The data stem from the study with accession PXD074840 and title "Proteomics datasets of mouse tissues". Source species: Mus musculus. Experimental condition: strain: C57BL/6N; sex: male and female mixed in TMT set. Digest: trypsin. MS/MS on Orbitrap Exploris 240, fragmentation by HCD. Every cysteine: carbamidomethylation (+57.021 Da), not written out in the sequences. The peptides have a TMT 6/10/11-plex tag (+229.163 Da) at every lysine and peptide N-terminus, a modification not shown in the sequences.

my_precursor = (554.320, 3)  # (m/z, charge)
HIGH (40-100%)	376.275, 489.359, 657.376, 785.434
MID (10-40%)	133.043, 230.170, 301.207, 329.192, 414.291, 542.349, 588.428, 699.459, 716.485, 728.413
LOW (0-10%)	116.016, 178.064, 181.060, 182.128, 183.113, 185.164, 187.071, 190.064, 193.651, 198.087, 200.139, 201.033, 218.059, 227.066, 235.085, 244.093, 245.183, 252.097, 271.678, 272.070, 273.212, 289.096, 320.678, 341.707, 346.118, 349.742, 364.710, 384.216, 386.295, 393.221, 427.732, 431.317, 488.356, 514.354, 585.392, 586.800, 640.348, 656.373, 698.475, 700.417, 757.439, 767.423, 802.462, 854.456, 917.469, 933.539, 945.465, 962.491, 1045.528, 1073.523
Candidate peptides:
#1 AIQDAGCQVLK: very strong
Modified residues: only the fixed ones | Molecular formula: C66[13C]8H127N17[15N]2O21S | Explained intensity: 84% | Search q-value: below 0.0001 | Species: Mus musculus | Precursor neutral mass: 1659.938 Da | Order not shown by the fragments: none
Assignments:
489.359,y2
657.376,b4
376.275,y1
785.434,b6
588.428,y3
133.043,C(cam) immonium
728.413,b5
414.291,b2
542.349,b3
230.170,intact tag
699.459,y4-NH3
301.207,b1
716.485,y4
945.465,b7
289.096,internal-CQ
218.059,internal-GC
917.469,a7
1073.523,b8
244.093,internal-QD
700.417,a5
640.348,b4-NH3
190.064,internal-GC-CO
386.295,a2
273.212,a1
346.118,internal-GCQ
767.423,b6-H2O
1045.528,a8
757.439,a6
187.071,internal-DA
245.183,y2²⁺
698.475,y4-H2O
514.354,a3
933.539,y6